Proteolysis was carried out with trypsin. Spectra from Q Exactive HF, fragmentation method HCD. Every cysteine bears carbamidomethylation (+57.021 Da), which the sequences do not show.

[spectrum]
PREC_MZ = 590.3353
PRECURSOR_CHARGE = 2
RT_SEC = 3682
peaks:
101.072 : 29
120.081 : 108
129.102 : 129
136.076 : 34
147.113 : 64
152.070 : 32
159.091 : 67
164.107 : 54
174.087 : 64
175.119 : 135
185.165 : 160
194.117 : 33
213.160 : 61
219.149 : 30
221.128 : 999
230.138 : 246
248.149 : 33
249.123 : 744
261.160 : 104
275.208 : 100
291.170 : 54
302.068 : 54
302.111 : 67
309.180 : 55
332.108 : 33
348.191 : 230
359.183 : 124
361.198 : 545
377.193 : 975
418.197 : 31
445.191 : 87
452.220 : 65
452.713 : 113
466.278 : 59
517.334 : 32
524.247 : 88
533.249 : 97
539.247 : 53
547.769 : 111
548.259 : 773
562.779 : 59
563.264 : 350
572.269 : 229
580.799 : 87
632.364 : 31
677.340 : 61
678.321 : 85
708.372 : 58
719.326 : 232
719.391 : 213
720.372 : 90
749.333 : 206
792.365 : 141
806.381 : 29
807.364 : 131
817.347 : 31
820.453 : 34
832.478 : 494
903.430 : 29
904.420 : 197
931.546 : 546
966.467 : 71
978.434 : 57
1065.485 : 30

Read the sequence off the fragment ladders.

The precursor, m/z 590.3353 with charge state 2+, has neutral mass 1178.656 Da.

Here is the y series, read from the C-terminus and starting from water plus a proton (19.018):
y1 147.113: +128.095 = K
y2 275.208: +128.095 = K
y4 517.334: +242.126 = a gap that could be E + L/I, or K + N
y5 632.364: +115.030 = D
y6 719.391: +87.027 = S
y7 832.478: +113.087 = L/I
y8 931.546: +99.068 = V
Step from the final y ion to the whole peptide (MH+): 248.12 = a gap that could be F + T

The b series goes from the N-terminus, and its starting value is a proton (1.007):
b2 249.123: +248.116 = a gap that could be F + T
b3 348.191: +99.068 = V

What the steps support is [gap 248.116]VLSD[gap 242.126]KK; they leave the rest open. Leu and Ile weigh the same, so both are written L.

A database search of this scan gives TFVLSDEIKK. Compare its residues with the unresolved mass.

TF accounts for the 248.116 gap (calc. 248.116).
EI accounts for the 242.126 gap (calc. 242.127).
The whole peptide comes to 1178.655 Da, against 1178.656 measured.

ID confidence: high
Fragment ions:
mz,ion
120.081,imm(F)
129.102,y1-H2O
147.113,y1
221.128,a2
249.123,b2
275.208,y2
332.108,internal-SDE
348.191,b3
445.191,internal-LSDE
466.278,y8^2+
517.334,y4
632.364,y5
719.391,y6
832.478,y7
931.546,y8